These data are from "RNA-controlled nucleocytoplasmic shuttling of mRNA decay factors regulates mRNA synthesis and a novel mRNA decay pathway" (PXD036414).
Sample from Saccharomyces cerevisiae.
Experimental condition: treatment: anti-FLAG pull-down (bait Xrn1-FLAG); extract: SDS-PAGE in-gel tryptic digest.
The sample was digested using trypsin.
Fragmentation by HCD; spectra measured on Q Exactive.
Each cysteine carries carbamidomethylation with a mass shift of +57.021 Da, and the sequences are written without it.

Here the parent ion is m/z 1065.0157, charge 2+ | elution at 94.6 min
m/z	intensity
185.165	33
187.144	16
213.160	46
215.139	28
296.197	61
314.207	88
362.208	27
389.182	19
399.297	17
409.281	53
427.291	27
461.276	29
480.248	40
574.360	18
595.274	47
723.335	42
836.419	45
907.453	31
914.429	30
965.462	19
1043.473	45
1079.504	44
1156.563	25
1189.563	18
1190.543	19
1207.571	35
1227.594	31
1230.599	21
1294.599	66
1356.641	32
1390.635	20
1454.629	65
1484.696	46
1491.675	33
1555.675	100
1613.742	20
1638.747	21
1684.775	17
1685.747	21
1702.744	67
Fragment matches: 480.248 is y4 | 595.274 is y5 | 723.335 is y6 | 836.419 is y7 | 965.462 is y8 | 1079.504 is y9 | 1207.571 is y10 | 1294.599 is y11 | 1454.629 is y12 | 1555.675 is y13 | 1702.744 is y14 | 213.160 is b2 | 314.207 is b3 | 427.291 is b4 | 574.360 is b5 | 1189.563 is y10-H2O | 1190.543 is y10-NH3 | 1230.599 is y11-CH4SO | 1390.635 is y12-CH4SO | 1491.675 is y13-CH4SO | 1638.747 is y14-CH4SO | 296.197 is b3-H2O | 409.281 is b4-H2O | 185.165 is a2 | 399.297 is a4 | 187.144 is int. IT-CO | 215.139 is int. IT | 362.208 is int. TLF
Best candidate: VITLFTCSQNELQDSM[+15.9949]VK [confident, 99%]
Share of listed intensity explained: 76%; Cleavages seen: 13 of 17; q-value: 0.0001; Source protein: Enhancer of mRNA-decapping protein 3 (EDC3, P39998); Taxon: Saccharomyces cerevisiae; Residues the ladder does not order: V1-I2, S15-K18